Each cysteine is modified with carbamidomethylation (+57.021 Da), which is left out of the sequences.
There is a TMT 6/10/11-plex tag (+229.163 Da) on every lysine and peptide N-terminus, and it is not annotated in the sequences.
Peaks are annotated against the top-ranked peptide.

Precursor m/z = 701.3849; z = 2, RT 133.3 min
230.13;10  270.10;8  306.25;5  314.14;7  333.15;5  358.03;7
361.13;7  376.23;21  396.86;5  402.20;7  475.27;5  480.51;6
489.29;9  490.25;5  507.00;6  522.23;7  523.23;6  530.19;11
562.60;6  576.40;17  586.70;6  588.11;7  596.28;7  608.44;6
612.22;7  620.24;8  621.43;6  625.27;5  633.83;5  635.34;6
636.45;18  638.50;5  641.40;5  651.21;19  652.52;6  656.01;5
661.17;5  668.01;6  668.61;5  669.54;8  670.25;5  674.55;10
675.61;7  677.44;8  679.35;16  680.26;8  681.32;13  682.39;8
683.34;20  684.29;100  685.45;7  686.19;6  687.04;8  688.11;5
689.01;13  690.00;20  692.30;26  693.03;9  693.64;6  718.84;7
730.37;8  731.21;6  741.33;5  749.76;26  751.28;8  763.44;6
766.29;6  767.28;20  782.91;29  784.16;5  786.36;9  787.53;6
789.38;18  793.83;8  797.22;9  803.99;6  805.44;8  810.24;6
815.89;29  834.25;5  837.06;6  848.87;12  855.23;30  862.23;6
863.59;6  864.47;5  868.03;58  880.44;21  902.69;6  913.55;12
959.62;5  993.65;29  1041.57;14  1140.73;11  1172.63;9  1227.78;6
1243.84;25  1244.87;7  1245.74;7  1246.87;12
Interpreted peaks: {"b6": 993.65, "precursor-H2O 2+": 692.30, "b5": 880.44, "b4": 767.28, "b3": 636.45, "y8": 1041.57, "y7": 913.55, "b7": 1140.73, "b2": 489.29, "b1": 361.13, "y4": 522.23, "a3": 608.44, "y5": 635.34, "b5-NH3": 863.59, "b8": 1227.78, "a1": 333.15}
Top candidate: MQFMLLFSR
Conf.: secure, 99%
Mods: only the fixed ones | Chemical formula: C62[13C]4H105N14[15N]O14S2 | Mass error: +2.9 ppm | Matched intensity: 18% | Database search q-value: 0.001 | Organism: Homo sapiens | Precursor neutral mass: 1400.755 Da | Residues the ladder does not order: none

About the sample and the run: The biological source of the sample is Homo sapiens. Sample details: material: cells; health: high grade serous ovarian cancer; extract: acetyl-lysine peptide enrichment (acetylome); multiplexed conditions: cell line pairs (platinum-sensitive and resistant), carboplatin 8 h, 24 h or vehicle, plus bridge channel. The protease here was trypsin. Spectra were acquired by CID fragmentation; the instrument was Orbitrap Fusion. Low-resolution MS/MS; allow 0.5 m/z on fragment masses.